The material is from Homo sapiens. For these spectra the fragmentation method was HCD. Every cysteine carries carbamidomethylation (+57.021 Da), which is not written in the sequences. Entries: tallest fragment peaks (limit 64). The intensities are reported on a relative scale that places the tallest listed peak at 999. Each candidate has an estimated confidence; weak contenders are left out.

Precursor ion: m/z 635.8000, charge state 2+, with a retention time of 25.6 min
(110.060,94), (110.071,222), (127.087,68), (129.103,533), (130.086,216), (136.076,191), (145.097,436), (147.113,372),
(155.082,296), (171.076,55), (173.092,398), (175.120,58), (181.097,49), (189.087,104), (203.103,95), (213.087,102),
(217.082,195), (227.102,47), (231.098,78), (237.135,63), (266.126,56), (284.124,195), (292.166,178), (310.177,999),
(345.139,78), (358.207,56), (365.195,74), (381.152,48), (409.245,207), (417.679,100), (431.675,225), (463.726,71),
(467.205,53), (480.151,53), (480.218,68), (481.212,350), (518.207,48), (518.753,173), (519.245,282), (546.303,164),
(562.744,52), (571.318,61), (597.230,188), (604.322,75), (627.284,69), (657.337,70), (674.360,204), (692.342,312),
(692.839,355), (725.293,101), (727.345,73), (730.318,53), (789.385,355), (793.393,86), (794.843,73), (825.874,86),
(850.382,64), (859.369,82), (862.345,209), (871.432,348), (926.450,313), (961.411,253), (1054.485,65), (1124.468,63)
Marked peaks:
147.113	y1 +K
310.177	y2 +Y
409.245	y3 +V
546.303	y4 +H
674.360	y5 +Q
789.385	y6 +D
926.450	y7 +H
463.726	y7²⁺
217.082	b2 +SE
345.139	b3 +Q
597.230	b5 +HD
725.293	b6 +Q
862.345	b7 +H
431.675	b7²⁺
961.411	b8 +V
481.212	b8²⁺
1124.468	b9 +Y
562.744	b9²⁺
129.103	y1-H2O
130.086	y1-NH3
292.166	y2-H2O
657.337	y5-NH3
518.753	y8-H2O²⁺
519.245	y8-NH3²⁺
189.087	a2
627.284	parent-NH3²⁺
237.135	internal HV
266.126	internal QH
365.195	internal QHV
381.152	internal QHD
480.218	internal DQHV
518.207	internal HDQH
110.071	immonium H
136.076	immonium Y
Ranking: {"SEQHDQHVYK": "99%"}
Mods: none
Elemental formula: C54H79N17O19
Monoisotopic mass: 1269.5738 Da
Bond coverage: 8 of 9